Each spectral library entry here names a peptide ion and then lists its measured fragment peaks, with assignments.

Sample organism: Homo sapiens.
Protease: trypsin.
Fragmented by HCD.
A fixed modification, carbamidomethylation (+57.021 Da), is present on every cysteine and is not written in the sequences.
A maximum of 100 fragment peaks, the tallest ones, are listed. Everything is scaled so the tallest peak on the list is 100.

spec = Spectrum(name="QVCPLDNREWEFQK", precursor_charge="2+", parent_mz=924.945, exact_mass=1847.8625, peaks={120.081: (14, "immonium F"), 129.102: (26, "y1-H2O"), 130.086: (12, "y1-NH3"), 133.043: (26, "immonium C(cam)"), 136.076: 9, 147.113: (29, "y1"), 175.119: 9, 182.129: 6, 183.113: 14, 183.149: 6, 185.164: 12, 199.180: 26, 200.139: (39, "a2"), 202.082: 10, 210.124: (9, "b2-H2O"), 213.160: 10, 218.150: 13, 227.175: 13, 228.134: (31, "b2"), 240.134: 7, 244.165: 8, 253.093: 38, 257.160: (10, "y2-H2O"), 258.144: (19, "y2-NH3"), 265.117: 6, 273.119: 10, 275.171: (15, "y2"), 276.131: 9, 326.171: (7, "internal-PLD"), 329.147: 7, 364.124: 12, 370.154: (14, "b3-H2O"), 371.135: (13, "b3-NH3"), 377.204: 11, 382.135: 34, 386.204: 9, 388.164: (21, "b3"), 400.182: 11, 422.240: (23, "y3"), 428.288: 53, 467.224: 13, 495.219: 42, 499.323: 8, 517.298: 13, 551.284: (7, "y4"), 568.777: (6, "y8++"), 569.278: (6, "y8++ 13C"), 578.256: 36, 581.289: 6, 596.267: 34, 610.293: 6, 638.311: 9, 695.316: (8, "b6-H2O"), 701.333: 7, 710.350: 12, 710.851: 13, 713.322: (6, "b6"), 715.307: 6, 731.347: 17, 731.859: 8, 737.368: (6, "y5"), 741.317: 31, 751.400: 16, 759.330: 35, 772.448: 7, 802.856: (7, "y12-NH3++"), 809.907: 12, 810.409: 17, 811.370: (27, "y12++"), 861.405: 8, 862.420: 9, 868.377: 6, 880.440: 28, 887.462: 9, 906.411: 33, 915.933: (37, "precursor-H2O++"), 916.428: (100, "precursor-NH3++"), 936.388: 10, 973.495: 6, 988.519: 7, 1042.499: 7, 1089.556: 6, 1106.498: 14, 1113.539: 10, 1119.528: (6, "y8-NH3"), 1120.564: 11, 1136.547: (18, "y8"), 1158.588: 17, 1177.531: 16, 1245.613: 14, 1298.611: 6, 1315.621: 6, 1316.641: 7, 1410.615: (9, "b11-NH3"), 1427.635: (8, "b11"), 1461.710: (30, "y11"), 1517.732: 9, 1557.670: (6, "b12-NH3"), 1574.707: (6, "b12"), 1621.744: (12, "y12")})
Estimated confidence: 99%

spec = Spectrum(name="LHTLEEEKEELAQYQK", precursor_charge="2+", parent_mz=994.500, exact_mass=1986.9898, peaks={120.081: 6, 129.102: (22, "y1-H2O"), 130.086: (12, "y1-NH3"), 136.076: (14, "immonium Y"), 138.055: 8, 147.113: (23, "y1"), 166.061: 12, 175.119: 18, 200.103: 6, 201.124: 6, 204.087: 7, 209.139: 12, 223.155: (10, "a2"), 234.124: 13, 237.135: 12, 239.114: 6, 251.150: (67, "b2"), 257.160: (9, "y2-H2O"), 258.144: (13, "y2-NH3"), 260.197: 6, 275.170: (16, "y2"), 334.188: (9, "b3-H2O"), 352.197: (27, "b3"), 379.172: 17, 389.241: 6, 390.236: 7, 438.235: (23, "y3"), 447.270: (8, "b4-H2O"), 460.240: 15, 524.271: 6, 551.219: 9, 566.294: (9, "y4"), 594.323: (10, "b5"), 637.339: (14, "y5"), 702.331: 6, 708.423: 17, 716.333: 8, 717.322: 6, 723.362: (9, "b6"), 729.870: 14, 733.349: 9, 734.354: 10, 737.391: 7, 750.409: (9, "y6"), 752.369: 9, 758.424: 7, 793.368: 6, 821.384: 11, 830.417: 7, 839.393: 7, 847.470: 20, 852.408: (11, "b7"), 857.416: (7, "b14++"), 860.413: (8, "y14-H2O++"), 866.433: 6, 869.432: (28, "y14++"), 878.402: 11, 879.427: 9, 890.503: 13, 895.505: 6, 905.471: 28, 913.941: 9, 914.450: 12, 922.448: 6, 922.953: 74, 929.525: 15, 930.483: 11, 937.961: (14, "y15++"), 940.431: 8, 941.436: 9, 949.481: 8, 957.443: 9, 967.510: 7, 975.454: 34, 985.492: (27, "precursor-H2O++"), 985.995: (39, "precursor-NH3++"), 992.546: 100, 996.484: 29, 1008.497: (14, "y8"), 1019.515: 78, 1021.512: 9, 1093.543: 8, 1123.561: 14, 1129.599: 6, 1130.603: 9, 1135.611: 7, 1136.593: (16, "y9"), 1191.656: 13, 1222.590: 8, 1229.594: 7, 1239.590: 6, 1394.672: (10, "y11"), 1422.704: (11, "b12"), 1458.721: 9, 1523.720: (13, "y12"), 1550.767: (6, "b13"), 1636.811: (10, "y13"), 1714.852: 7, 1737.861: (13, "y14"), 1738.839: 12})
Estimated confidence: 99%

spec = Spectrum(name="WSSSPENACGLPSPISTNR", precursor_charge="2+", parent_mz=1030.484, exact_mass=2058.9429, peaks={120.081: 4, 129.102: 4, 133.086: 3, 136.075: 4, 147.113: 4, 159.091: (6, "immonium W"), 175.119: (18, "y1"), 185.164: 2, 200.139: 2, 212.103: 3, 213.159: 2, 226.118: 4, 227.102: 2, 228.134: 3, 274.118: (3, "b2"), 289.162: (2, "y2"), 325.187: 4, 341.145: (4, "internal-PEN"), 343.139: (3, "b3-H2O"), 364.234: 3, 390.210: (3, "y3"), 412.178: 2, 430.170: (3, "b4-H2O"), 468.292: 2, 477.242: (10, "y4"), 483.220: 2, 490.260: 2, 516.244: 5, 532.292: 5, 559.760: 3, 604.296: 3, 683.807: 3, 685.355: 2, 685.826: 2, 687.378: (10, "y6"), 698.379: 2, 706.889: 3, 742.309: 2, 755.381: 2, 755.890: 3, 756.425: 9, 762.385: 3, 774.415: (2, "y7"), 790.379: 2, 790.881: 2, 799.394: 9, 799.892: 12, 801.384: 2, 806.889: (9, "y15++"), 850.407: (3, "y16++"), 854.448: 2, 867.407: 2, 871.463: (44, "y8"), 900.530: 3, 917.936: 2, 958.458: 5, 967.480: 7, 968.496: 4, 984.552: (3, "y9"), 985.532: 2, 1000.005: 7, 1000.522: 3, 1001.548: 2, 1010.498: 6, 1012.486: 2, 1013.472: 2, 1020.454: 2, 1021.495: 2, 1021.972: (2, "precursor-NH3++"), 1022.997: 3, 1025.510: 3, 1028.512: 100, 1033.483: 2, 1041.570: (9, "y10"), 1054.519: 5, 1070.535: 3, 1088.601: 4, 1114.585: 2, 1118.512: 10, 1142.580: 12, 1167.574: 3, 1187.669: 2, 1189.476: 2, 1199.598: 7, 1201.598: (11, "y11"), 1217.578: 2, 1271.156: 4, 1271.643: 6, 1272.638: (7, "y12"), 1303.151: 5, 1336.670: 2, 1340.604: 4, 1386.679: (4, "y13"), 1511.838: 8, 1515.735: (2, "y14"), 1575.779: 2, 1577.735: 2, 1578.727: 2, 1612.776: (6, "y15"), 1699.832: 4})
Estimated confidence: 99%

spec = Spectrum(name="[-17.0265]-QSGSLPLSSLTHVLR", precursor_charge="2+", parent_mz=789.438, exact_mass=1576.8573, peaks={120.081: 61, 127.087: 11, 129.102: 65, 130.065: 18, 130.086: 20, 133.043: 10, 136.076: 45, 143.118: 16, 147.113: 40, 155.082: 20, 157.097: 20, 157.134: 12, 159.077: 13, 159.092: 34, 169.097: 10, 169.133: 10, 171.113: 24, 173.128: 11, 175.119: (40, "y1"), 183.113: 12, 183.149: 30, 185.128: 14, 185.165: 15, 187.108: 13, 187.144: 32, 197.128: 15, 199.107: 12, 199.180: 13, 201.123: 25, 211.144: 17, 213.087: 15, 213.159: 10, 215.104: 10, 215.139: 35, 216.101: 12, 221.129: 17, 228.134: 12, 229.117: 14, 242.150: 15, 243.135: 13, 244.165: 15, 260.197: 16, 268.167: 11, 270.108: 35, 276.167: 13, 284.126: 15, 286.141: 10, 288.202: (14, "y2"), 298.178: (15, "internal-SLP"), 313.153: 16, 315.132: (24, "a4"), 316.129: 14, 325.114: (47, "b4-H2O"), 341.146: 29, 343.127: (56, "b4"), 343.163: 18, 396.228: 9, 405.218: 9, 410.203: 22, 426.238: 23, 438.195: (26, "b5-H2O"), 454.229: 14, 456.201: (13, "b5"), 501.767: 11, 509.270: 15, 524.332: (12, "y4"), 537.265: 10, 551.302: 12, 561.835: (87, "y10++"), 625.382: (14, "y5"), 644.365: 16, 650.355: 10, 669.391: 28, 669.876: 22, 703.387: 11, 779.403: 12, 780.418: (9, "precursor-H2O++"), 783.376: 12, 791.441: 30, 798.360: 28, 802.434: 11, 819.462: 9, 825.497: (19, "y7"), 836.467: 9, 843.459: 10, 849.446: 12, 896.464: 10, 911.446: 36, 912.538: (38, "y8"), 931.475: 10, 954.560: 11, 1017.531: 14, 1024.530: 27, 1025.566: 13, 1028.570: 11, 1119.623: 9, 1120.626: 12, 1122.663: (100, "y10"), 1125.575: 49, 1238.662: 16})
Estimated confidence: 99%

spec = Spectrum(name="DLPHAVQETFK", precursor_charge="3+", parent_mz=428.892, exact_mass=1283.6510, peaks={120.081: (30, "immonium F"), 129.102: (21, "y1-H2O"), 130.086: (10, "y1-NH3"), 131.081: 3, 136.076: 32, 141.066: 2, 141.102: 6, 143.081: 2, 143.118: 3, 147.113: (16, "y1"), 154.050: 4, 156.102: 3, 157.134: 3, 158.092: 3, 159.077: 2, 159.092: 5, 166.061: 4, 169.133: 3, 171.113: 3, 173.128: 21, 175.119: 20, 183.113: 9, 185.092: 2, 185.128: 2, 185.165: 3, 187.144: 5, 197.128: 5, 197.165: 3, 199.107: 3, 199.180: 5, 201.123: (100, "a2"), 213.087: 4, 213.123: 4, 213.160: 2, 215.139: 13, 221.128: 10, 227.176: 2, 229.118: (15, "b2"), 232.140: 2, 233.165: 4, 235.075: 2, 235.119: 9, 242.186: 3, 243.134: 6, 249.123: 6, 260.197: 3, 272.172: 2, 276.172: (4, "y2-H2O"), 288.163: 2, 288.203: 2, 294.181: (10, "y2"), 304.162: 4, 305.159: 5, 306.155: (2, "internal-PHA"), 320.724: 3, 321.156: 3, 330.166: 3, 333.196: 5, 338.183: 2, 357.218: 2, 359.028: 2, 361.199: 3, 398.227: 3, 407.268: 3, 416.260: 5, 417.245: 6, 425.264: 3, 454.338: 9, 462.245: 3, 468.761: 3, 478.303: 4, 480.253: (8, "y8++"), 485.246: 6, 490.278: 2, 501.257: 3, 519.267: 15, 528.778: (6, "y9++"), 529.347: 6, 532.283: 8, 542.272: 10, 549.341: 3, 554.307: 6, 567.421: 5, 571.343: 2, 589.293: 10, 599.344: 4, 617.323: 2, 629.304: 43, 631.367: 7, 640.453: 3, 658.388: 10, 660.376: 3, 682.361: 11, 700.323: 3, 718.336: 6, 747.371: 2, 795.450: 6, 813.557: 3, 822.438: (6, "y7"), 936.513: 5})
Estimated confidence: 95%